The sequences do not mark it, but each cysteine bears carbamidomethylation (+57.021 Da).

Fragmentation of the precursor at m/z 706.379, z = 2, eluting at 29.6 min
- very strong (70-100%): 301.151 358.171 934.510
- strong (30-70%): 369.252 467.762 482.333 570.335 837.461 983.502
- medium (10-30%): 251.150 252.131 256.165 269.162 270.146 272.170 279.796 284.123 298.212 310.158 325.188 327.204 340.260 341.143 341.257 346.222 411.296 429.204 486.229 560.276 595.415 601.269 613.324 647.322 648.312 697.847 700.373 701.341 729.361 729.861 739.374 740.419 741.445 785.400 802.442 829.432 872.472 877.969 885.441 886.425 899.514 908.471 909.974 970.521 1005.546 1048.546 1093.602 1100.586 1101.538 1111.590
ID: LLLAALSEDGAGPAN (90%)
Explained intensity: 30% | Backbone bonds with an ion: 8 of 14 | Protein match: Uncharacterized protein (BHS09_01845, A0AAE6FVC5) | Protein's organism: Myxococcus xanthus | Observed mass: 1410.743 Da | Residues the ladder does not order: S7-D9, P13-N15
Peak assignments:
256.165  internal LAA
284.123  y3-NH3+
298.212  internal LLA
301.151  y3+
340.260  b3+
341.143  y4-NH3+
358.171  y4+
411.296  b4+
429.204  y5+
482.333  b5+
486.229  y6+
595.415  b6+
1111.590  b12+

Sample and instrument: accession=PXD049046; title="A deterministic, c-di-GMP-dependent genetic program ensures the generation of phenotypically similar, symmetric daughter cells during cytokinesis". Species: Myxococcus xanthus. Sample details: material: cells; treatment: biotin 100 µM and cephalexin 35 µg/ml; time: 4 h; medium: 1% CTT liquid medium; extract: streptavidin enrichment of biotinylated proteins, on-bead tryptic digest. Peptides were produced with trypsin as the protease. Note that the data were acquired on Orbitrap Exploris 480 with HCD fragmentation.